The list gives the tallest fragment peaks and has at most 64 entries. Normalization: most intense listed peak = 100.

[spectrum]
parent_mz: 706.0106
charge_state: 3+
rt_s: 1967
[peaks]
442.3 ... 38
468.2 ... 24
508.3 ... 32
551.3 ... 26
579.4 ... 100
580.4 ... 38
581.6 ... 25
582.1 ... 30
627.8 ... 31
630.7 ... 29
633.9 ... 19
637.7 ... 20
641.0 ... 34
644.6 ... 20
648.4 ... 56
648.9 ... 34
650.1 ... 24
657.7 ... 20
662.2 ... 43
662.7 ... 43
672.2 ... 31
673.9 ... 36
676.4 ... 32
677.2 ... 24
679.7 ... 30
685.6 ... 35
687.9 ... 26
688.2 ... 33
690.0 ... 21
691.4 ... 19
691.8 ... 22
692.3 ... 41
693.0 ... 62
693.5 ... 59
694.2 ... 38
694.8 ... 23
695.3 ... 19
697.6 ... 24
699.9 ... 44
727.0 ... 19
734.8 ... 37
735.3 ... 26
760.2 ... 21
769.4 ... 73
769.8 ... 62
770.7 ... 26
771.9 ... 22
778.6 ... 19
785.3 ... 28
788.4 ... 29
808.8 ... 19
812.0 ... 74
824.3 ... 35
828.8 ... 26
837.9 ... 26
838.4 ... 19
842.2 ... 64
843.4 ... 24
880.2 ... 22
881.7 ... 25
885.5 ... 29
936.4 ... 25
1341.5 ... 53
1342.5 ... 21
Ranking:
1) (tmtpro)-HHPVC(cam)SGTC(cam)QPTQFR: 0.99
Theoretical neutral mass: 2115.0063 Da
Matched intensity: 27%
Cleavages seen: 8 of 14
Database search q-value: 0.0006
Order taken from the database: S6-T8, C9-Q10, T12-R15
Fragment annotation: {"551.3": "y4", "648.4": "y5", "936.4": "y7", "1341.5": "y11", "769.4": "y13^2+", "837.9": "y14^2+", "442.3": "b1", "579.4": "b2", "676.4": "b3", "468.2": "b5^2+", "734.8": "b10^2+", "828.8": "y14-H2O^2+", "580.4": "b2 13C", "1342.5": "y11 13C"}

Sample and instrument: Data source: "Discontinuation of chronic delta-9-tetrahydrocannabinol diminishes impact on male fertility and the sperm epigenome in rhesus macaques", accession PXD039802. The sample is from Macaca mulatta. Sample conditions: run type: fraction series; material: seminal fluid; mixed conditions: pre-THC, moderate THC, heavy THC and post-discontinuation samples plus pooled reference. Peptides were generated by digestion with trypsin. MS used: Orbitrap Fusion. Expect fragment mass errors of up to 0.5 m/z.